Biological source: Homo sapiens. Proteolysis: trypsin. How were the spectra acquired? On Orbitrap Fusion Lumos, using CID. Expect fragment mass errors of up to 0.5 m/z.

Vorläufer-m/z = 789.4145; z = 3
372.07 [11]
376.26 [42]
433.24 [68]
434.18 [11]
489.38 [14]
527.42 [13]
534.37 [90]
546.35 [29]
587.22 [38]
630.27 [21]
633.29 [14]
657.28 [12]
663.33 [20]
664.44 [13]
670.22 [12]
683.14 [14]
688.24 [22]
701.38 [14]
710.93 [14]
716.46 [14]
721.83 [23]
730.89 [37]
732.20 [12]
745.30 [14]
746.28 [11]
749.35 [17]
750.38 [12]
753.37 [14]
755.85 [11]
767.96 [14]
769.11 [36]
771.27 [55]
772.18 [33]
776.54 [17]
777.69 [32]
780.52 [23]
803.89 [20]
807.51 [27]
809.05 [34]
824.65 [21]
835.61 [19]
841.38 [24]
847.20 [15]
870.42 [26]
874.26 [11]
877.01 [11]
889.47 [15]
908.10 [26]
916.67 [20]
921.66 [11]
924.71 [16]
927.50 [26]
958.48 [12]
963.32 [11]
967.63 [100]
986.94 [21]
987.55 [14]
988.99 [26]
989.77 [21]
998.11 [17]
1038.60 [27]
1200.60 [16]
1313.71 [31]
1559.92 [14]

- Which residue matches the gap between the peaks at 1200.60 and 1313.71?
  The gap comes to 113.11. The residue that fits is leucine or isoleucine (L/I), residue mass 113.08.

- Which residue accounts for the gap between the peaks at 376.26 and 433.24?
  Delta = 56.98; match: glycine (G) (residue mass 57.02).

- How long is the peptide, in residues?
  20 amino acid residues.

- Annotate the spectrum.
  y1 376.26
y2 433.24
y3 534.37
y4 663.33
y6 807.51
y8(2+) 527.42
y12(2+) 769.11
y16(2+) 998.11
b4 372.07
b7 701.38
b9 958.48
b11 1200.60
b12 1313.71
b12(2+) 657.28
b13(2+) 730.89
b14 1559.92
b14(2+) 780.52
b15(2+) 809.05
b18(2+) 967.63
y7-NH3 889.47
y13-H2O(2+) 824.65
y15-H2O(2+) 924.71
y17-H2O(2+) 1038.60
b14-H2O(2+) 771.27
b17-H2O(2+) 908.10
y2 M+1 434.18

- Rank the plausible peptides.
  NSAVETVEQELLFVGSETGK[TMT6plex] (confidence 99%)